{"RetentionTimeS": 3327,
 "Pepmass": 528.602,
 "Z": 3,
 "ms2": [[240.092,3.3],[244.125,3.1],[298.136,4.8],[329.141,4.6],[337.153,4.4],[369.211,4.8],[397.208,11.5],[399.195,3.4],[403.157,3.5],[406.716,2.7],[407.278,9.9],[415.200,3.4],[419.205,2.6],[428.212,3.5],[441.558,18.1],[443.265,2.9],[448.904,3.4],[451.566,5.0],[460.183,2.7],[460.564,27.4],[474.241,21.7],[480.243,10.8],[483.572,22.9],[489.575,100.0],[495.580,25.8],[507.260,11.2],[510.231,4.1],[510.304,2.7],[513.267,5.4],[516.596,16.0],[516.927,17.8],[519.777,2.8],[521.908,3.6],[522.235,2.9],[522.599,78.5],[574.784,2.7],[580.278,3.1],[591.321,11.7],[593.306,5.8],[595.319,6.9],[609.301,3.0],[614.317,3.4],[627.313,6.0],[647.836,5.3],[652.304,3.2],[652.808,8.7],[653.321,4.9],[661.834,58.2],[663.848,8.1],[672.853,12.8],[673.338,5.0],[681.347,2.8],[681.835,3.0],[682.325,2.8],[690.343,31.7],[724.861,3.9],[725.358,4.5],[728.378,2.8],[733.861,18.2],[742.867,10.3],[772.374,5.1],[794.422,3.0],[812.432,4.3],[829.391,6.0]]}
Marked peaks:
y4 399.20
y6 627.31
y8 812.43
y8 2+ 406.72
y11 2+ 591.32
y12 2+ 672.85
y12 3+ 448.90
b3 403.16
b5 2+ 337.15
b6 772.37
b7 829.39
b7 2+ 415.20
b10 2+ 593.31
b11 2+ 661.83
b12 2+ 690.34
b13 2+ 733.86
y3-H2O 244.13
y5-H2O 510.23
y6-H2O 609.30
y8-H2O 794.42
y12-H2O 2+ 663.85
y13-NH3 2+ 728.38
b9-H2O 2+ 519.78
b11-NH3 2+ 653.32
b12-H2O 2+ 681.35
b12-NH3 2+ 681.84
b13-H2O 2+ 724.86
b13-NH3 2+ 725.36
precursor-H2O 3+ 522.60
Top candidate: [-17.0265]-QQYNRVGKVEHGSV
Estimated confidence: 99%
Formula: C68H106N22O22; Calculated mass: 1582.7852 Da; Intensity explained: 44%; Precursor neutral mass: 1582.784 Da; Residues the ladder does not order: Q1-Q2, N4-R5, V9-E10

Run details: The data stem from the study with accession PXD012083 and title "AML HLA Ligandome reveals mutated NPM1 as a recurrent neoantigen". The sample was sourced from Homo sapiens. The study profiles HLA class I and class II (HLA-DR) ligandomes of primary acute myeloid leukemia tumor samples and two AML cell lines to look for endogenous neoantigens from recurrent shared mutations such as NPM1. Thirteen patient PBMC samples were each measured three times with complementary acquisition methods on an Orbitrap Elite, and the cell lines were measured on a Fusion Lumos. Protease: none. The fragments were produced by CID.